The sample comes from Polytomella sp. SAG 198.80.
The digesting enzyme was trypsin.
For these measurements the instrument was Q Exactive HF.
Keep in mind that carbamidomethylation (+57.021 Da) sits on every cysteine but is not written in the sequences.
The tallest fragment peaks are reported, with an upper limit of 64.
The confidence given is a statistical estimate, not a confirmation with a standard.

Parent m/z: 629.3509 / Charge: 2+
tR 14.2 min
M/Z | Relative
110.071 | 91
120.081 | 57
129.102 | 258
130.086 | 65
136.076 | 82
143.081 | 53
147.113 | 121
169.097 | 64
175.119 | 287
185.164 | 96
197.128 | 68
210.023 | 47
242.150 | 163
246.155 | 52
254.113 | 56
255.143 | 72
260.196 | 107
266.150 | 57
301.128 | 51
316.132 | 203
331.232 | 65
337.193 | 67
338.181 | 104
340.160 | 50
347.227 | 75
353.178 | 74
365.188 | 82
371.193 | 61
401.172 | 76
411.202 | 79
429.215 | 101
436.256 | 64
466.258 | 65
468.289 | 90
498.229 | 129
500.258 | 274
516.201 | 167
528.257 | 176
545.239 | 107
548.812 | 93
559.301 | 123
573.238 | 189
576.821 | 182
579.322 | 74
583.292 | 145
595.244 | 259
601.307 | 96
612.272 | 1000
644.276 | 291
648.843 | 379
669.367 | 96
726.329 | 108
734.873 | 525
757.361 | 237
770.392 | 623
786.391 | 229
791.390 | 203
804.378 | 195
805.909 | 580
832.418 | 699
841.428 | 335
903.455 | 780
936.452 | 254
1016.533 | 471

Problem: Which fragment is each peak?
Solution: 147.113 = y1; 260.196 = y2; 331.232 = y3; 468.289 = y4; 669.367 = y6; 832.418 = y7; 903.455 = y8; 1016.533 = y9; 143.081 = b2; 242.150 = b3; 129.102 = y1-H2O; 130.086 = y1-NH3; 500.258 = y9-NH3^2; 110.071 = H immonium; 136.076 = Y immonium

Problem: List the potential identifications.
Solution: AAVLAYNSHALK (confidence 99%)